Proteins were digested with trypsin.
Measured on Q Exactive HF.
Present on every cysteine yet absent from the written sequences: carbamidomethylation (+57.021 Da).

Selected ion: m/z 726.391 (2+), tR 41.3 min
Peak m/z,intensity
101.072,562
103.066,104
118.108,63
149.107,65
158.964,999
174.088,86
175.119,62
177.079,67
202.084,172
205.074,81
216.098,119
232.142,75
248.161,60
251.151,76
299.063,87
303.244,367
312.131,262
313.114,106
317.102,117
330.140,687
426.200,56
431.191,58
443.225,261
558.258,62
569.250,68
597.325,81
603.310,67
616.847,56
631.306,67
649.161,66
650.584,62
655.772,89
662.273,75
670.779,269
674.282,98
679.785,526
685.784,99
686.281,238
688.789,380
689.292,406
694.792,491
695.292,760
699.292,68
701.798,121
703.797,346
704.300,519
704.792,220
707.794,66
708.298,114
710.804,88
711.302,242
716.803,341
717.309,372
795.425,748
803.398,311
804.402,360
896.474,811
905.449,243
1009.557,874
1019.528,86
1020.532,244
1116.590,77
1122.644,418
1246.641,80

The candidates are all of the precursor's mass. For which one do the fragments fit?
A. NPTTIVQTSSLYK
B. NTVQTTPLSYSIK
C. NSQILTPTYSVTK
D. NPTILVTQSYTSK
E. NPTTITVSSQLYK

Answer: C, NSQILTPTYSVTK. The counts of b and y ions that match are 1 for A, 4 for B, 9 for C, 0 for D and 0 for E.

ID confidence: firm, 99%
Fragment assignments:
248.161  y2
597.325  y5
795.425  y7
896.474  y8
1009.557  y9
1122.644  y10
202.084  b2
330.140  b3
443.225  b4
616.847  y11-H2O^2+
312.131  b3-H2O
313.114  b3-NH3
426.200  b4-NH3
174.088  a2
101.072  immonium Q